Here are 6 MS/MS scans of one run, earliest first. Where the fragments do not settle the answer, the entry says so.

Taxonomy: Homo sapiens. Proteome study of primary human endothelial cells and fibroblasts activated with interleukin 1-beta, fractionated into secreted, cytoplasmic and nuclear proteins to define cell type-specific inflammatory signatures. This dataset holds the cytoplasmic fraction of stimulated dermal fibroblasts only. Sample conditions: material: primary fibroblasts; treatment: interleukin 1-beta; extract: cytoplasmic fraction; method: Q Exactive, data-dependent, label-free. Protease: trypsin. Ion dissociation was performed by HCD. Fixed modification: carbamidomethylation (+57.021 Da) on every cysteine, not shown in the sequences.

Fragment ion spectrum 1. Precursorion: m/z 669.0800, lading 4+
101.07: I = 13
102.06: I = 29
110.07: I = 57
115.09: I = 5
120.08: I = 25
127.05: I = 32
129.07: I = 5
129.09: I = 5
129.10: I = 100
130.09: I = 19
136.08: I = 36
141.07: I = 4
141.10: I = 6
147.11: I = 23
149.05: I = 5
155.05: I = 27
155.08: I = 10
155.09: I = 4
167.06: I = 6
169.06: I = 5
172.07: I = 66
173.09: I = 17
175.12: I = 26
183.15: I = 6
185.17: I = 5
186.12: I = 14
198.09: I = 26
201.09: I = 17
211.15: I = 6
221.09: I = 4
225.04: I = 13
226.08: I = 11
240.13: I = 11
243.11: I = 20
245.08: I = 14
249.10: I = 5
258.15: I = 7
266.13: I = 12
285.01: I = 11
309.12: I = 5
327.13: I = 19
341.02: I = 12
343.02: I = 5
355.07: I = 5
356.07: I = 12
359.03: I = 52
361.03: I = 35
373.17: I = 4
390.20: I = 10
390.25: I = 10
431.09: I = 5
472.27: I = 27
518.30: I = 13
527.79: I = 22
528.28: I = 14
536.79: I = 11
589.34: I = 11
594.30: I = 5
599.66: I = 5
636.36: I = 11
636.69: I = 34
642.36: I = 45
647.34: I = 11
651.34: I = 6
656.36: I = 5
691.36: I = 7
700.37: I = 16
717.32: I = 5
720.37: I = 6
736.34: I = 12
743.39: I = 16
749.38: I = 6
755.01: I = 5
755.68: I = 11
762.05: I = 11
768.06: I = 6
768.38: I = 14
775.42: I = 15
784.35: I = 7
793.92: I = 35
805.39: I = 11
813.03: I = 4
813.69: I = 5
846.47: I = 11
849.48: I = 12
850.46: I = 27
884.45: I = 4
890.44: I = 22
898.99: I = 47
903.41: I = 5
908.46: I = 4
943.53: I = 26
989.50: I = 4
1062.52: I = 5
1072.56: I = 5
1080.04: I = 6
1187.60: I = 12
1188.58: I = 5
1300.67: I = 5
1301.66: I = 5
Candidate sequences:
1. GNAEGSSDEEGKLVIDEPAKEKNEK	99%
Molecular formula: C110H181N31O46
Theoretical neutral mass: 2672.2777 Da
Intensity explained: 38%
From protein: Hepatoma-derived growth factor (HDGF, P51858)
Order not fixed by the main ion series: G1-N2, G5-E10, G11-L13, N23-E24
Peak identities: y1-H2O 129.10; b2 172.07; immonium E 102.06; b2-NH3 155.05; y8^2+ 472.27; y8 943.53; y1 147.11; y9-H2O^2+ 527.79; b3 243.11; y1-NH3 130.09; y12^2+ 700.37; y6 775.42; y9-NH3^2+ 528.28; y21^3+ iso1 768.38; y4 518.30; y10 1187.60; y15^2+ 849.48; y5 647.34; y7 846.47; b3-NH3 226.08; y9^2+ 536.79; b22^3+ 762.05; y3 390.20; y2-H2O 258.15; y12-H2O^2+ 691.36; y21^3+ 768.06; y11 iso1 1301.66; y9 1072.56; y11 1300.67; y10^2+ 594.30; y3-NH3 373.17

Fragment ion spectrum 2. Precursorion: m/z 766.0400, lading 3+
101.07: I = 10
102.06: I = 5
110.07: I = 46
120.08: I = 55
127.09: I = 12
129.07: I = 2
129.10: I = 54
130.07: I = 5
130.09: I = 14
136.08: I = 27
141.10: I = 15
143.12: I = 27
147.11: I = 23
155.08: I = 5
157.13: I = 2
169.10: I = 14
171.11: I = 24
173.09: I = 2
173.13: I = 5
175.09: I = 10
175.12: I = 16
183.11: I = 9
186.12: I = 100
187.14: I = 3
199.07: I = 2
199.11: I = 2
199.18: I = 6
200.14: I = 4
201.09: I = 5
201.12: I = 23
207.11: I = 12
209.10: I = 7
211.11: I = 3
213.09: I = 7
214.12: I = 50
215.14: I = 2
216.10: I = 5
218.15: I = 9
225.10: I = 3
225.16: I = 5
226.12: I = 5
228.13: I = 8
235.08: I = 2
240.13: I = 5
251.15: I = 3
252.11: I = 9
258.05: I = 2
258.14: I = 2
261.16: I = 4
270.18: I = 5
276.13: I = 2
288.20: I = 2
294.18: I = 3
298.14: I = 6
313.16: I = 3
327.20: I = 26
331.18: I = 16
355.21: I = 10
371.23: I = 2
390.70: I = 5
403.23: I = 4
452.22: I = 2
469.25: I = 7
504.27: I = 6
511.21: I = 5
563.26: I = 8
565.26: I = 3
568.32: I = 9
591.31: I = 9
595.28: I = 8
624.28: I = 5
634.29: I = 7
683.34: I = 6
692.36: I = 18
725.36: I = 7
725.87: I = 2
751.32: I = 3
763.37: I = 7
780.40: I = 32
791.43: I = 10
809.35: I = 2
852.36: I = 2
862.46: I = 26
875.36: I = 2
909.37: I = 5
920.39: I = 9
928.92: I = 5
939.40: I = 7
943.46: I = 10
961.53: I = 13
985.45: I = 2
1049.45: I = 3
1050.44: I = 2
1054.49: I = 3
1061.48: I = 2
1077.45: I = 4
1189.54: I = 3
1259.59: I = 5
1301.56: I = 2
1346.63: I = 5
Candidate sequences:
1. (+43.01)-AVATGKMDENQFVAVTSTNAAK	90%
Molecular formula: C96H158N28O35S
Theoretical neutral mass: 2295.1165 Da
Intensity explained: 43%
Order not fixed by the main ion series: A1-V2, A3-F12, N19-A20
Peak identities: a2 186.12; immonium F 120.08; y1-H2O 129.10; b2 214.12; y9 862.46; y2-NH3 201.12; y1 147.11; y7 692.36; y1-NH3 130.09; y10 961.53; immonium Q 101.07; y8 791.43; y2 218.15; y6 591.31; y5 504.27; immonium E 102.06; int. VAV 270.18; y2-H2O 200.14; y4 403.23; int. VAVT 371.23

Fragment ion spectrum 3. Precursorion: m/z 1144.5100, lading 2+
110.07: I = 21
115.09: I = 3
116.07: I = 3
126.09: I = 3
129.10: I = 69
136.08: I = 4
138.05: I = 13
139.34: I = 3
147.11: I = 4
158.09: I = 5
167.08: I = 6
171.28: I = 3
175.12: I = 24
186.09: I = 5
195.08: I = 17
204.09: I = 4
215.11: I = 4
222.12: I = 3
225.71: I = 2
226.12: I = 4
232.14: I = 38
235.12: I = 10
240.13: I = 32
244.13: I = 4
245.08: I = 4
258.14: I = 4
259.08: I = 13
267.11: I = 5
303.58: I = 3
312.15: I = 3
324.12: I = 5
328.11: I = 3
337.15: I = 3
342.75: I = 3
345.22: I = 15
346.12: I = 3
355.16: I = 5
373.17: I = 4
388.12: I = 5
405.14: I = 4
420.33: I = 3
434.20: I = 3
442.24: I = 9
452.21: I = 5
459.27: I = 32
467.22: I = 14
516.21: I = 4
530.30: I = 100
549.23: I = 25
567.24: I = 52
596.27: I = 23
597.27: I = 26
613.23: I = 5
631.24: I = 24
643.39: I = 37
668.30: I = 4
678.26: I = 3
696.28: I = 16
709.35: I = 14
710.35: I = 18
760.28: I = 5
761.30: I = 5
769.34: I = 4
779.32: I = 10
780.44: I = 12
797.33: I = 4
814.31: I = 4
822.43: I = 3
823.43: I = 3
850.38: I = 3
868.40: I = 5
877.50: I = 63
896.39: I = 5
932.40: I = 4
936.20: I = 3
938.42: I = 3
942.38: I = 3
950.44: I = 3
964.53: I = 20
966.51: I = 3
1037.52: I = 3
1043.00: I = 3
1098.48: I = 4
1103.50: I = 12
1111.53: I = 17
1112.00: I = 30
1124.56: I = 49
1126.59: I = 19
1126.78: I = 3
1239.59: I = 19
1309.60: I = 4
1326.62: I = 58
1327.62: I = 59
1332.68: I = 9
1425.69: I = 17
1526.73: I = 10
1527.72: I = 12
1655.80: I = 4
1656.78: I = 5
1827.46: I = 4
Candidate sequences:
1. QMEKDETVSDCSPHIANIGR picked at isotope +1	75%
2. Q(+0.98)MEKDETVSDCSPHIANIGR	15%
From protein: F-actin-capping protein subunit beta (CAPZB, P47756)
Peak identities for the leading candidate: y5 530.30; y8 877.50; y12 iso1 1327.62; y12 1326.62; y10 1124.56; y2 232.14; y6 643.39; y4 459.27; int. EK-H2O 240.13; y1 175.12; immonium H 110.07; y9 964.53; y11 1239.59; y13 1425.69; y3 345.22; y14 iso1 1527.72; y7 780.44; int. PH 235.12; y14 1526.73; y4-NH3 442.24; int. EKD-H2O 355.16; y1-NH3 158.09; int. AN 186.09; int. KD 244.13; int. DE 245.08; y12-NH3 1309.60; int. EK 258.14; int. EKD 373.17; y2-NH3 215.11; int. DET 346.12; int. DET-H2O 328.11

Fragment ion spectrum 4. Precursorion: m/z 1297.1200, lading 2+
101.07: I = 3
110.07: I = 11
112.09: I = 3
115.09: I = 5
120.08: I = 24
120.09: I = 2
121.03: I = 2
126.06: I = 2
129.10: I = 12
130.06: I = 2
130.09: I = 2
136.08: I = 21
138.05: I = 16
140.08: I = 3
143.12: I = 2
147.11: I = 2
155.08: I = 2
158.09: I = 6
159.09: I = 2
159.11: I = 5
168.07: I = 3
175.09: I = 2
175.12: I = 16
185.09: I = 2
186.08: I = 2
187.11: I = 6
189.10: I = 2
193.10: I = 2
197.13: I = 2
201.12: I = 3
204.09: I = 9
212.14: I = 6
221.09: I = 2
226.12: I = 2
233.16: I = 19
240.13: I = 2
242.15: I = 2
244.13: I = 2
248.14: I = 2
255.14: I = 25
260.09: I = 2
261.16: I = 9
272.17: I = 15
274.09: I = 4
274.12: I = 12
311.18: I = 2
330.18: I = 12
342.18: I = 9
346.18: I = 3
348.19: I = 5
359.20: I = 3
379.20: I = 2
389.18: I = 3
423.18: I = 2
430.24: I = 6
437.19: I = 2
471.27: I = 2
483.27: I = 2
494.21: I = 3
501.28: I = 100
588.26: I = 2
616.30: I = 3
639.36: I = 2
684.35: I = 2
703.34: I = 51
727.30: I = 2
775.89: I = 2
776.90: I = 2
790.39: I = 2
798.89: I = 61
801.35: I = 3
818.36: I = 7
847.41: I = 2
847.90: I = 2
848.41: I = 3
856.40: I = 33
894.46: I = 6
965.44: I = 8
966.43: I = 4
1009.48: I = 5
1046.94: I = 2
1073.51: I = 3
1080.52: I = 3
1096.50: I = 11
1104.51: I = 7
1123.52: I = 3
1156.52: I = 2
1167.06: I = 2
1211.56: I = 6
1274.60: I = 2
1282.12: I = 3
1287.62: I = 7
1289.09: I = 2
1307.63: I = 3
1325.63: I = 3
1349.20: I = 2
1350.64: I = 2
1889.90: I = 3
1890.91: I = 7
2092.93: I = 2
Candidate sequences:
1. FISVGYVDDTQFVRFDSDAASPR picked at isotope +1	90%
Molecular formula: C116H170N30O38
Theoretical neutral mass: 2591.2292 Da
Intensity explained: 71%
Order not fixed by the main ion series: F1-I2, G5-D8, T10-Q11, F12-R14
Peak identities: y5 501.28; y14^2+ 798.89; y7 703.34; y15^2+ 856.40; y2-NH3 255.14; immonium F 120.08; immonium Y 136.08; a2 233.16; y1 175.12; y2 272.17; b3-H2O 330.18; b2 261.16; y3-NH3 342.18; y9 965.44; y10-NH3 1104.51; parent-H2O^2+ 1287.62; y8 818.36; b16 iso1 1890.91; int. SV 187.11; y1-NH3 158.09; y4 430.24; b3 348.19; int. SV-CO 159.11; y3 359.20; int. IS 201.12; b16 1889.90; y15-NH3^2+ iso1 848.41; y8-NH3 801.35; y19^2+ 1073.51; y6 616.30; immonium R-NH3 112.09; immonium Q 101.07; int. GY-CO 193.10; y15-NH3^2+ 847.90; y5-H2O 483.27; y14-NH3^2+ 790.39; int. SVG-H2O 226.12; y12-NH3 1350.64; int. SP 185.09; int. SVG 244.13; y12^2+ 684.35; int. GY 221.09

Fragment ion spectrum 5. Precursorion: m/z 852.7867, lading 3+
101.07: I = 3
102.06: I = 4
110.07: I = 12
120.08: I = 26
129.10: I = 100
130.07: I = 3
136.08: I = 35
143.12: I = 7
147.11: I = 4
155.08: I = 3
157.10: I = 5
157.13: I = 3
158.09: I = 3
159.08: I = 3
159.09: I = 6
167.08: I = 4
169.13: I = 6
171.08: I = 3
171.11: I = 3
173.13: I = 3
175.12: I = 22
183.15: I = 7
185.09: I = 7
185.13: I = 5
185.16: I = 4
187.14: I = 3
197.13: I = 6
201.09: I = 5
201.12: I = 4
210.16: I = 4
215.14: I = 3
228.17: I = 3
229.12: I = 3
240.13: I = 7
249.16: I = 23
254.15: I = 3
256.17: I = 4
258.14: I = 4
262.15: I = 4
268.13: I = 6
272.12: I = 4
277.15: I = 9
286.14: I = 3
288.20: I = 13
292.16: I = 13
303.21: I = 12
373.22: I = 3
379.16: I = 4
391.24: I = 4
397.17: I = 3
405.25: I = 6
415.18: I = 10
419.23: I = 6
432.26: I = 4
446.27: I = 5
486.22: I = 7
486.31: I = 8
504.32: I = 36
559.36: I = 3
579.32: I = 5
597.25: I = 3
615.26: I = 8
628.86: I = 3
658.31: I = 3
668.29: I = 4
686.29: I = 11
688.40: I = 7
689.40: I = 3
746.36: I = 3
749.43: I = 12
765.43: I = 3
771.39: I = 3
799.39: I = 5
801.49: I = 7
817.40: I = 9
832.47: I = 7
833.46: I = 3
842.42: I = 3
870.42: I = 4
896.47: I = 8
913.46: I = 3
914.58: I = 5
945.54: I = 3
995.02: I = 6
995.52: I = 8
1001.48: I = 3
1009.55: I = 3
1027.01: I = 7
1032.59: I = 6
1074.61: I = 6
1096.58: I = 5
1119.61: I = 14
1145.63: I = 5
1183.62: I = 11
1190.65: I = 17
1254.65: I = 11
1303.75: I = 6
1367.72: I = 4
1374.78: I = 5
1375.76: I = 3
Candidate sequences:
1. IYKVPSTEAEALASSLM(+15.99)GLFEKR	99%
Molecular formula: C114H186N28O36S
Theoretical neutral mass: 2555.3305 Da
Intensity explained: 48%
From protein: Rab GDP dissociation inhibitor beta (GDI2, P50395)
Order not fixed by the main ion series: I1-Y2, P5-S6, T7-A11, G18-L19
Peak identities: b4 504.32; immonium Y 136.08; immonium F 120.08; a2 249.16; y1 175.12; y11-CH4SO 1190.65; y10-CH4SO 1119.61; y6 749.43; y2 303.21; y10 1183.62; y11 1254.65; int. PSTE 415.18; b2 277.15; y7 896.47; int. PSTEAE 615.26; y19-CH4SO^2+ iso1 995.52; b4-H2O 486.31; y19^2+ 1027.01; int. PSTEA 486.22; b6 688.40; int. PST-H2O 268.13; y19-CH4SO^2+ 995.02; b3 405.25; y9-CH4SO 1032.59; y4 579.32; y9 1096.58; y13-CH4SO 1374.78; int. ALA 256.17; int. YKV 391.24; immonium E 102.06; int. AEA 272.12; y3 432.26; y12 1367.72; y1-NH3 158.09; y8 1009.55; int. PST 286.14

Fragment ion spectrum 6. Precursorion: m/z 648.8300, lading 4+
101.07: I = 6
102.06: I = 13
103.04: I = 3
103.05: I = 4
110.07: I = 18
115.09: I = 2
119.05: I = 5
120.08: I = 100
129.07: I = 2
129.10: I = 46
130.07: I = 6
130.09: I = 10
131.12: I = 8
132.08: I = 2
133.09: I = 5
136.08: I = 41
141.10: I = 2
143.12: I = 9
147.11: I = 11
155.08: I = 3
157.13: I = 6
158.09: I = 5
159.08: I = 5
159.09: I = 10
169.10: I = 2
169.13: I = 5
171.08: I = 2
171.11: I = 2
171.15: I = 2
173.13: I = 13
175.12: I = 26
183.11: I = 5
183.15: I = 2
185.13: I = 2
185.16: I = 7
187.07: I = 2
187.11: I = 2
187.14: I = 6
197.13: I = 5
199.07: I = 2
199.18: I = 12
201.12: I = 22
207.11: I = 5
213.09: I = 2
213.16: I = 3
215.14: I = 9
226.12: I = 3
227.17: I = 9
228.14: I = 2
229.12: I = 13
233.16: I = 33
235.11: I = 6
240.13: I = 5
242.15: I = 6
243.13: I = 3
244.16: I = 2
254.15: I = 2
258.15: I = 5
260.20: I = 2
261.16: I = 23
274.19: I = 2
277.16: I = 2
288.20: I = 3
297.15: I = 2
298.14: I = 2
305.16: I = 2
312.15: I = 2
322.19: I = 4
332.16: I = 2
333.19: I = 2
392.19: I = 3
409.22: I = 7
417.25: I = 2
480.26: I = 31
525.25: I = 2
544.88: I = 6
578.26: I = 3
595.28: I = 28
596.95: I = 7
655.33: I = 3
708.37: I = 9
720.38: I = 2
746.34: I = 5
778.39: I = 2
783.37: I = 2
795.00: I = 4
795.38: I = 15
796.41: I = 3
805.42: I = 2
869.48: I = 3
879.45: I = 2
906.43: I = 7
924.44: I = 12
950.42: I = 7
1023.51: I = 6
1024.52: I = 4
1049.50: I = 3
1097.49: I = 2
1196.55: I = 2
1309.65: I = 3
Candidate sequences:
1. FLVGFTNKGTEDFIVESLDASFR	99%
Molecular formula: C119H178N28O37
Theoretical neutral mass: 2591.2908 Da
Intensity explained: 53%
From protein: Translocon-associated protein subunit alpha (SSR1, P43307)
Order not fixed by the main ion series: F1-L2, V3-G4, F5-D12, F13-I14
Peak identities: immonium F 120.08; a2 233.16; y4 480.26; y5 595.28; y1 175.12; b2 261.16; int. SL 201.12; y7 795.38; int. SL-CO 173.13; immonium E 102.06; int. VE 229.12; y8 924.44; y6 708.37; y8-H2O 906.43; y3 409.22; int. LV-CO 185.16; y9 1023.51; int. SF 235.11; y1-NH3 158.09; int. GT 159.08; int. SL-H2O 183.11; int. SF-CO 207.11; y2 322.19; y5-NH3 578.26; b12^2+ 655.33; y3-NH3 392.19; b12 1309.65; int. LV 213.16; y2-NH3 305.16; int. DA 187.07; y7-NH3 778.39; b4 417.25